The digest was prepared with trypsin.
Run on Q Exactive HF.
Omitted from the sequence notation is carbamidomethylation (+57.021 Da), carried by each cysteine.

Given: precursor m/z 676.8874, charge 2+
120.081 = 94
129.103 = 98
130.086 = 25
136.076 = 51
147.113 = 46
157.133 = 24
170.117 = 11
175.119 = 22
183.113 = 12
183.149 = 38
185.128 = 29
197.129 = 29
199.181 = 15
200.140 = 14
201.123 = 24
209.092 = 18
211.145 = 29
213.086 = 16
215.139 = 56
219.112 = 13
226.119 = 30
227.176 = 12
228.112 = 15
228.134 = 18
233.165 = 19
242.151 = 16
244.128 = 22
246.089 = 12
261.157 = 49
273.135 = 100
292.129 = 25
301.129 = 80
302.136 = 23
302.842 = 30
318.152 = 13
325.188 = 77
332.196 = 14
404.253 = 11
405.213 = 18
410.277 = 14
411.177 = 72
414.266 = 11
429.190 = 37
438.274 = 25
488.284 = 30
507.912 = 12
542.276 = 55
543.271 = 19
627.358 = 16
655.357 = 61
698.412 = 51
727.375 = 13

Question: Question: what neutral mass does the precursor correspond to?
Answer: (m/z − 1.00728) × 2 = 1351.760 Da.

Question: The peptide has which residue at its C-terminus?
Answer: Lysine, written K.

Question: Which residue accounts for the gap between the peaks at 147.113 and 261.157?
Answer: Observed difference: 114.044. Matching residue: asparagine (N). Residue mass: 114.043.

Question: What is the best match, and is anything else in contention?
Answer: HYQLIPINLNK
P(correct): 99%

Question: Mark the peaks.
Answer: y1-H2O at 129.10, y1-NH3 at 130.09, imm Y at 136.08, y1 at 147.11, int IP-CO at 183.15, int LI-CO at 199.18, int IN-CO at 200.14, int IP at 211.15, int LI at 227.18, int IN at 228.13, int QL at 242.15, y2-NH3 at 244.13, y2 at 261.16, a2 at 273.14, int YQ at 292.13, b2 at 301.13, int PIN at 325.19, int YQL at 405.21, b3-H2O at 411.18, b3 at 429.19, int IPIN at 438.27, y4 at 488.28, b4 at 542.28, b5 at 655.36

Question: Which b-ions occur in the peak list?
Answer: b2, b3, b4 and b5.

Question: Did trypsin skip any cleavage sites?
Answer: No.

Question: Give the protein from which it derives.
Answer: Protein UshA [includes: UDP-sugar hydrolase and 5'-nucleotidase] (ushA, B4F1P5, Proteus mirabilis), residues 313 to 323.

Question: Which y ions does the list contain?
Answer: y1, y2 and y4.